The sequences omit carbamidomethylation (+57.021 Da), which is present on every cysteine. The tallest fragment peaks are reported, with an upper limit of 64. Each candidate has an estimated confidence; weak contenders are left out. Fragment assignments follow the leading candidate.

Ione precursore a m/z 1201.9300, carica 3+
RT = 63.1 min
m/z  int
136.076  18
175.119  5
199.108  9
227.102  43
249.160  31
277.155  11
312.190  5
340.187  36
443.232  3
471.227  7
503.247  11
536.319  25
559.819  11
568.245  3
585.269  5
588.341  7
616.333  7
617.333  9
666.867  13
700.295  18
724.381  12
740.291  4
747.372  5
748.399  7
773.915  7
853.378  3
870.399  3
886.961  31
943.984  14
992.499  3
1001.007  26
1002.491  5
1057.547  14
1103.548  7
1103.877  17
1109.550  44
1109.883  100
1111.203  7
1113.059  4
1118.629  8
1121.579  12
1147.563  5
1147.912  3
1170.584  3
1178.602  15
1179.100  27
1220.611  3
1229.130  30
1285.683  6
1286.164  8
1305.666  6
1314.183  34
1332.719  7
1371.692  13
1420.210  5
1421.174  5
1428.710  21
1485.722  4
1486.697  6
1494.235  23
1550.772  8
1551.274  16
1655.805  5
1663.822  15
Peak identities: y1 +R (175.119), y4 +TFI (536.319), y6 +PD (748.399), y9 +ITR (1118.629), y9 2+ (559.819), y10 2+ +D (617.333), y11 +V (1332.719), y11 2+ (666.867), y12 2+ +D (724.381), y13 2+ +V (773.915), y15 2+ +PE (886.961), y16 2+ +N (943.984), y17 2+ +N (1001.007), y18 2+ +I (1057.547), y19 2+ +Q (1121.579), y20 2+ +N (1178.602), y21 2+ +T (1229.130), y23 2+ +GL (1314.183), y24 2+ +D (1371.692), y25 2+ +N (1428.710), y26 2+ +M (1494.235), y27 2+ +I (1550.772), y29 2+ +PE (1663.822), y29 3+ (1109.550), b2 +YL (277.155), b4 +PE (503.247), b5 +I (616.333), b6 +M (747.372), y17-NH3 2+ (992.499), y19-NH3 2+ (1113.059), y21-NH3 2+ (1220.611), y23-NH3 2+ (1305.666), y26-NH3 2+ (1485.722), a2 (249.160), a5 (588.341), int PE-CO (199.108), int PE (227.102), int LPE (340.187), int PEIM (471.227), int PEIMN (585.269), int PEIMND (700.295), Y immonium (136.076), y29 3+ isotope (1109.883), y20 2+ isotope (1179.100), y27 2+ isotope (1551.274)
Best hit: YLPEIMNDGLTNQINNPEVDVDITRPDTFIR isolated at M+1
ID confidence: 90%
PTMs: none
Elemental formula: C157H248N42O53S
Theoretical neutral mass: 3601.7723 Da
Source protein: Glypican-6 (GPC6, Q9Y625)
Protein positions: 431-461
Neutral mass: 3602.768 Da (M+1 peak)

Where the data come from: Sample: Homo sapiens. The peptides come from proteins digested with trypsin. These are HCD spectra.